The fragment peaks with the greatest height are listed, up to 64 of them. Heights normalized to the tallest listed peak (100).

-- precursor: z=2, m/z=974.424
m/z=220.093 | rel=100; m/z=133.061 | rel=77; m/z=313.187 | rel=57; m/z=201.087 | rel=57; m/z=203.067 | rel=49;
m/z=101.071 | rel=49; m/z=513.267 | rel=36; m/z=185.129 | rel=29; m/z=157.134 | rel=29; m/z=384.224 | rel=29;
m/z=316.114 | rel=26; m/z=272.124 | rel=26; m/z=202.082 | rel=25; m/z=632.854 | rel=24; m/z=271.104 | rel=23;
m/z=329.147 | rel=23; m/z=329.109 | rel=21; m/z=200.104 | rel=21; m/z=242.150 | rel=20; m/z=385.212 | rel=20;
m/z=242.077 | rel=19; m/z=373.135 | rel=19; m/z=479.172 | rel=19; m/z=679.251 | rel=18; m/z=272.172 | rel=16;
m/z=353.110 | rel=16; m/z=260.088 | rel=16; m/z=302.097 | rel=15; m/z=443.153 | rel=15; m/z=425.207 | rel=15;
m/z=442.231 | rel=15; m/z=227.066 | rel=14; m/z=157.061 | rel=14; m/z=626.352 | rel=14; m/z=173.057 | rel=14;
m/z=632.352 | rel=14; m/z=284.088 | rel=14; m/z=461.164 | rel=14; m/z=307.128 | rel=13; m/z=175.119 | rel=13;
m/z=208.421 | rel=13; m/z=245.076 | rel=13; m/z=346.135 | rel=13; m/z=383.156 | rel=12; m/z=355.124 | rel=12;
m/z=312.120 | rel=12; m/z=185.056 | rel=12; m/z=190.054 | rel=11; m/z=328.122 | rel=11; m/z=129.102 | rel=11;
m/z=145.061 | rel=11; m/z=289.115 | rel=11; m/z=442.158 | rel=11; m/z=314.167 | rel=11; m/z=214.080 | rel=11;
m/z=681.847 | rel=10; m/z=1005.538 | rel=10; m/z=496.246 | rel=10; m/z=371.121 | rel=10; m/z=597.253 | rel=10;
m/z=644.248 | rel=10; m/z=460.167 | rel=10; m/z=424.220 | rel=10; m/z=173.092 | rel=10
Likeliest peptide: ALQAELGDEADGVAEDGSSN [99%]
Modified residues: none; Monoisotopic mass: 1946.8341 Da; Cleavages seen: 10 of 19; Source protein: tRNA pseudouridine synthase 1 (NCU07528, U9W3P8); Residues: 618-637; Protein's organism: Neurospora crassa; Neutral mass: 1946.833 Da; Order taken from the database: A1-L2, G7-V13, A14-E15, D16-G17
Peak labels: 220.093 (y2) | 133.061 (y1) | 313.187 (b3) | 201.087 (internal-AE) | 203.067 (y2-17) | 101.071 (immonium Q) | 513.267 (b5) | 185.129 (b2) | 157.134 (a2) | 384.224 (b4) | 316.114 (internal-DEA) | 272.124 (internal-DGV) | 202.082 (y2-18) | 329.147 (internal-QAE) | 200.104 (internal-QA) | 242.150 (internal-LQ) | 242.077 (internal-DGS-18) | 373.135 (internal-GDEA) | 479.172 (y5) | 679.251 (y7) | 260.088 (internal-DGS) | 302.097 (internal-GDE) | 442.231 (internal-LQAE) | 227.066 (internal-DE-18) | 626.352 (b6) | 173.057 (internal-GD) | 284.088 (internal-GDE-18) | 461.164 (y5-18) | 307.128 (y3) | 245.076 (internal-DE) | 346.135 (y4-18) | 145.061 (internal-GS) | 289.115 (y3-18) | 496.246 (b5-17) | 173.092 (internal-AE-28)

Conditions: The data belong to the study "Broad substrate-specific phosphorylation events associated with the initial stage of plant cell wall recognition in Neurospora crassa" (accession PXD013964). Species of origin: Neurospora crassa. Recorded for this sample: strain: FGSC 2489; genotype: wild type; medium: Vogel's salts, pre-grown on 2% sucrose; treatment: glucomannodextrins; dose: 2 mM; time: 2 minute; extract: IMAC phosphopeptide enrichment. Proteolysis was carried out with trypsin. Instrument used: Q Exactive.